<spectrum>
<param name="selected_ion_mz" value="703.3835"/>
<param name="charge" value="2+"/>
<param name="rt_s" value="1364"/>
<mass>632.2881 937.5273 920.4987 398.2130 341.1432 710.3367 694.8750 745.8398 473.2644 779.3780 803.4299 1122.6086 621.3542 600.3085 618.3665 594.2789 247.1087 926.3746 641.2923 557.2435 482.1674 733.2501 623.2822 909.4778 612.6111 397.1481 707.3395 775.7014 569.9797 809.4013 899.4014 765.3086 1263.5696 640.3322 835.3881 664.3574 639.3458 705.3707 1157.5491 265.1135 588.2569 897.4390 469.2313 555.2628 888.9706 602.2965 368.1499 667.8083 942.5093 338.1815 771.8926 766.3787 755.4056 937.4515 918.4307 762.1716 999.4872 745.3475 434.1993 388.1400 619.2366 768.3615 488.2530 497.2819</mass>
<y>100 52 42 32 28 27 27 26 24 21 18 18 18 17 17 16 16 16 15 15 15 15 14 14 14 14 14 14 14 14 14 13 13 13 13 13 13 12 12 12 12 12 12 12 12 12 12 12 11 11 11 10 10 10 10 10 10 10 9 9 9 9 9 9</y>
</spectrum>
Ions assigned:
m/z 398.2130: y3+
m/z 497.2819: y4+
m/z 937.5273: y8+
m/z 341.1432: b4+
m/z 469.2313: b5+
m/z 909.4778: b9+
m/z 1122.6086: b11+
m/z 920.4987: y8-NH3+
m/z 694.8750: p-NH3++
Candidate: GPGEKPMIVVNHK
How sure: 0.65
Runners-up: other 0.35

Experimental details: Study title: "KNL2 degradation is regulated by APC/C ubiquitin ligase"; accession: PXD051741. Sample organism: Arabidopsis thaliana. Sample details: extract: IgG bead affinity purification, in-gel tryptic digest. Protein digestion was performed with trypsin. Run on maXis.